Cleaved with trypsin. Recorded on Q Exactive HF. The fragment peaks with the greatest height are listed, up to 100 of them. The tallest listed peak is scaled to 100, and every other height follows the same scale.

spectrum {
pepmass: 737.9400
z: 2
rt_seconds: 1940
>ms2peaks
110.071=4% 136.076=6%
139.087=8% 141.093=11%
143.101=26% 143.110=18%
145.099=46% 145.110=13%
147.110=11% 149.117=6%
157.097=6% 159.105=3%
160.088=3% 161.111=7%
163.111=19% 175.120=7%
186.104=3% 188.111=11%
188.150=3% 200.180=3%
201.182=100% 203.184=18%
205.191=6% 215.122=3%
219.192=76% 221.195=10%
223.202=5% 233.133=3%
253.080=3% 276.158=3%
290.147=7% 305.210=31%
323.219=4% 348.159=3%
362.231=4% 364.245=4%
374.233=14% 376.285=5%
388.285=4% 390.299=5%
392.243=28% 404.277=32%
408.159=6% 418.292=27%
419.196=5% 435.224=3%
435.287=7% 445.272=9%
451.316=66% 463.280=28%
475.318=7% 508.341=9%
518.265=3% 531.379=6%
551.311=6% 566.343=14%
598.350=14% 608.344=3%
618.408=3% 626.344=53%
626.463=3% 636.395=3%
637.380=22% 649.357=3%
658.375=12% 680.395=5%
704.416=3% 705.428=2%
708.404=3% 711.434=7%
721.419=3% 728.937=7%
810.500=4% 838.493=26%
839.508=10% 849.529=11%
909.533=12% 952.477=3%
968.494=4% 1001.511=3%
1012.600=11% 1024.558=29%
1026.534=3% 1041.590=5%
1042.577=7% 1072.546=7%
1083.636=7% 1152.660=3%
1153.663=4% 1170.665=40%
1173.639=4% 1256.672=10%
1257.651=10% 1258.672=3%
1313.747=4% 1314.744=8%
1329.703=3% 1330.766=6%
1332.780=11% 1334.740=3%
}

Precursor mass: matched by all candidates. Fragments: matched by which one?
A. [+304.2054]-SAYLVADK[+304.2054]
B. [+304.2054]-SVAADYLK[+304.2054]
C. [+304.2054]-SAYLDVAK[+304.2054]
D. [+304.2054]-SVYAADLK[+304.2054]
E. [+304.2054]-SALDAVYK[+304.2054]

A. The b and y ion matches total 12 for A, 4 for B, 8 for C, 4 for D and 6 for E.

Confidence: almost certain
Marked peaks: y1 = 451.316; y2 = 566.343; y3 = 637.380; y5 = 849.529; y6 = 1012.600; y7 = 1083.636; b1 = 392.243; b2 = 463.280; b3 = 626.344; b5 = 838.493; b6 = 909.533; b7 = 1024.558; b2-H2O = 445.272; b4-H2O = 721.419; a1 = 364.245; a2 = 435.287; a3 = 598.350; a5 = 810.500; parent-H2O++ = 728.937; immonium Y = 136.076; intact tag = 305.210